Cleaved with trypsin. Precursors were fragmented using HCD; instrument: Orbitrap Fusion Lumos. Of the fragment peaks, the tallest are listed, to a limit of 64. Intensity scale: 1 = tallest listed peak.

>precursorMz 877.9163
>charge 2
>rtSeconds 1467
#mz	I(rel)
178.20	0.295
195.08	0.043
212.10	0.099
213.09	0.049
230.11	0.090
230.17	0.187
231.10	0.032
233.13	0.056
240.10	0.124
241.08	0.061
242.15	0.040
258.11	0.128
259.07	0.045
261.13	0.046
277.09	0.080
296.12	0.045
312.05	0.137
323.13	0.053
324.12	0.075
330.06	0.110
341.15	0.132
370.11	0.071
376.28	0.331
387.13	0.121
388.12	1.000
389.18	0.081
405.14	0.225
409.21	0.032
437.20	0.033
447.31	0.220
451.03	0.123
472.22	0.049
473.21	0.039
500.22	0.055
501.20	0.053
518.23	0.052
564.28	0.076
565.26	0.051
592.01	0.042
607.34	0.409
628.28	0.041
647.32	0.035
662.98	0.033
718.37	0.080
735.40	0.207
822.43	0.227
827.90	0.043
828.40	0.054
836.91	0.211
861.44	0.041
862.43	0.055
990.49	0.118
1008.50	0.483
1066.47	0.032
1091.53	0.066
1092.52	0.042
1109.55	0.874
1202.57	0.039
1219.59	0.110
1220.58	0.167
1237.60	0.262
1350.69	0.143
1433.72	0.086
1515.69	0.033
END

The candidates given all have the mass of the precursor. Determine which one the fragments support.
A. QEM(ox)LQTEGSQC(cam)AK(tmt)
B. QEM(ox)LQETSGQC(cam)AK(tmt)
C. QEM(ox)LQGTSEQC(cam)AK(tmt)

Choice A (QEM(ox)LQTEGSQC(cam)AK(tmt)).

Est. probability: 99%
Fragment assignments: 376.28 (y1+); 447.31 (y2+); 607.34 (y3+); 735.40 (y4+); 822.43 (y5+); 1008.50 (y7+); 1109.55 (y8+); 1237.60 (y9+); 1350.69 (y10+); 258.11 (b2+); 405.14 (b3+); 518.23 (b4+); 718.37 (y4-NH3+); 861.44 (y6-H2O+); 862.43 (y6-NH3+); 990.49 (y7-H2O+); 1091.53 (y8-H2O+); 1092.52 (y8-NH3+); 1219.59 (y9-H2O+); 1220.58 (y9-NH3+); 1433.72 (y11-CH4SO+); 240.10 (b2-H2O+); 241.08 (b2-NH3+); 341.15 (b3-CH4SO+); 387.13 (b3-H2O+); 388.12 (b3-NH3+); 500.22 (b4-H2O+); 501.20 (b4-NH3+); 628.28 (b5-H2O+); 230.11 (a2+); 213.09 (int. TE-H2O); 231.10 (int. TE); 233.13 (int. M(ox)L-CO); 242.15 (int. LQ); 259.07 (int. EM(ox)-H2O); 261.13 (int. M(ox)L); 277.09 (int. EM(ox)); 389.18 (int. M(ox)LQ); 230.17 (cleaved tag)